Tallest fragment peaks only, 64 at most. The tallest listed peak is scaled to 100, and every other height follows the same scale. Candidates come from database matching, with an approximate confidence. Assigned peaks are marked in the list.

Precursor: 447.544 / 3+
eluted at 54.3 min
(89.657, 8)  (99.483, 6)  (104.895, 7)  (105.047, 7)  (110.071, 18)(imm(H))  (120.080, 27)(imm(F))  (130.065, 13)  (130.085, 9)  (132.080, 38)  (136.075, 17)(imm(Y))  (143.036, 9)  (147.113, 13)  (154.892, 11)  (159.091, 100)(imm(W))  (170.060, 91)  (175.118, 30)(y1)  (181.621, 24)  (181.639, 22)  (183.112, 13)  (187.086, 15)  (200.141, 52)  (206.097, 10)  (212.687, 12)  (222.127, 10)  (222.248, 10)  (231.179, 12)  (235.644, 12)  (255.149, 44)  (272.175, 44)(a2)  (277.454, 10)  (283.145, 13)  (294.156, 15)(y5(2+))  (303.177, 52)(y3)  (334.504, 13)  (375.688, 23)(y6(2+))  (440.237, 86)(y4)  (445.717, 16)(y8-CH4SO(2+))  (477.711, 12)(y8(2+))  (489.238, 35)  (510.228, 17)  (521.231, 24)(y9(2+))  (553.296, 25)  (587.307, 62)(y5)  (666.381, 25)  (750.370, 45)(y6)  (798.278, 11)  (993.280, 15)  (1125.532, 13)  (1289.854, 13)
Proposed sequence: WLSGM(+15.99)YFHGAR [near certain, 99%]
Calculated mass: 1339.6132 Da
Matched intensity: 47%
Measured neutral mass: 1339.610 Da
Order taken from the database: W1-L2, G4-M5, G9-A10

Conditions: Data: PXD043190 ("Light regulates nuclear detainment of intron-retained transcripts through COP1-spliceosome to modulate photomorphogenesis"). The sample under study is from Arabidopsis thaliana. Sample conditions: genotype: DCS2 overexpression (YFP tag); treatment: immunoprecipitation bait DCS2 (YFP tag). Cleaved with trypsin. The fragmentation method was HCD, and the measurements were made on Orbitrap Fusion.